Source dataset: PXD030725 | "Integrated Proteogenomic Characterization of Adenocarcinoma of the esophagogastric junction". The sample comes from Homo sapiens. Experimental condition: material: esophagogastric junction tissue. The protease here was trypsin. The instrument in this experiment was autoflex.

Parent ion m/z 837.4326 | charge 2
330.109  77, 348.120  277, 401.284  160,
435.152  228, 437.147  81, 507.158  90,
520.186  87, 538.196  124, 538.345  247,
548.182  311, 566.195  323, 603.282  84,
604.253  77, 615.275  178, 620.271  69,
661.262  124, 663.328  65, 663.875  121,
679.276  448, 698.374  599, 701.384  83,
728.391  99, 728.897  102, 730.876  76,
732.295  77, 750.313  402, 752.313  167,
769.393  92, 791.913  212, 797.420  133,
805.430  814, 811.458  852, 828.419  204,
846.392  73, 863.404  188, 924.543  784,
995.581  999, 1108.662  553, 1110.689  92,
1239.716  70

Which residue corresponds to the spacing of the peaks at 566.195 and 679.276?
The spacing comes out at 113.081. That corresponds to leucine or isoleucine (L/I), residue mass 113.084.

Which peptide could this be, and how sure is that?
M(ox)AESMLAILC(cam)HILR
Confidence in the match: confident, 99%

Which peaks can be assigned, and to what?
b3-H2O 330.109
b3 348.120
y3 401.284
b4 435.152
a5 538.196
y4 538.345
b5-H2O 548.182
b5 566.195
b6-CH4SO 615.275
b6-H2O 661.262
y11++ 663.875
b6 679.276
y5 698.374
y12++ 728.391
y12++ iso1 728.897
b7-H2O 732.295
b7 750.313
parent-CH4SO++ 805.430
y6 811.458
parent-H2O++ 828.419
b8 863.404
y7 924.543
y8 995.581
y9 1108.662
y10 1239.716

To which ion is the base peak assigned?
At m/z 995.581 the ion is y8, which denotes the last 8 residues (AILCHILR), charge 1+.

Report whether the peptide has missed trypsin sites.
No.

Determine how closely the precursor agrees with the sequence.
Compared with the calculated m/z (837.4304), the error amounts to +2.6 ppm.